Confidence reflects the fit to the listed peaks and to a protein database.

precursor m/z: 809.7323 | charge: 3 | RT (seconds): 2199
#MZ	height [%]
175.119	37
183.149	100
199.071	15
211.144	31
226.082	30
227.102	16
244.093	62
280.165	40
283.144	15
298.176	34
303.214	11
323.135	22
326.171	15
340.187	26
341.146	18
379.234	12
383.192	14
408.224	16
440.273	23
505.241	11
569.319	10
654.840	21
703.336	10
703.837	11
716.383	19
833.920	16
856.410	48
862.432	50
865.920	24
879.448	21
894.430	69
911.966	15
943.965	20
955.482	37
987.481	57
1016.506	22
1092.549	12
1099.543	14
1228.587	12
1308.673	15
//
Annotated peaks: y1 +R (175.119); y2 +K (303.214); y3 +H (440.273); y4 +E (569.319); y5 +F (716.383); y6 +Y (879.448); y7 +H (1016.506); y10^2 +LQ[Deamidated]M[Oxidation] (703.336); y13^2 +PLD (865.920); y14^2 +G (894.430); y15^2 +V (943.965); y16^2 +S (987.481); y18^2 +PI (1092.549); b2 +EN (244.093); b3 +P (341.146); b15^2 (856.410); y8-64 (1099.543); y9-64 (1228.587); y13-64^2 (833.920); y14-64^2 (862.432); y15-64^2 (911.966); y16-64^2 (955.482); b2-18 (226.082); b3-18 (323.135); int PI-28 (183.149); int PI (211.144); int PIS-18 (280.165); int PIS (298.176); int PLD (326.171); int GPLD (383.192); y10^2 isotope (703.837)
ID: ENPISVGPLDLQ[Deamidated]M[Oxidation]HYFEHKR
Match probability: 95%
Calculated monoisotopic mass: 2426.1689 Da
Precursor error: +2.5 ppm
Share of listed intensity explained: 86%
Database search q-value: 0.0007
Protein match: Pyruvate flavodoxin/ferredoxin oxidoreductase domain protein (Cthe_2392, A3DI15)
Measured neutral mass: 2426.175 Da

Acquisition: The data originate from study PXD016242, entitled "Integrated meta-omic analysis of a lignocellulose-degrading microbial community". The sample: organism: SEM1b microbial consortium (Ruminiclostridium thermocellum, Coprothermobacter proteolyticus, Methanothermobacter thermautotrophicus and others); material: cells from culture; medium: spruce cellulose medium; time: 23 h. Enzyme: trypsin. The instrument was Q Exactive, and the fragmentation method was HCD.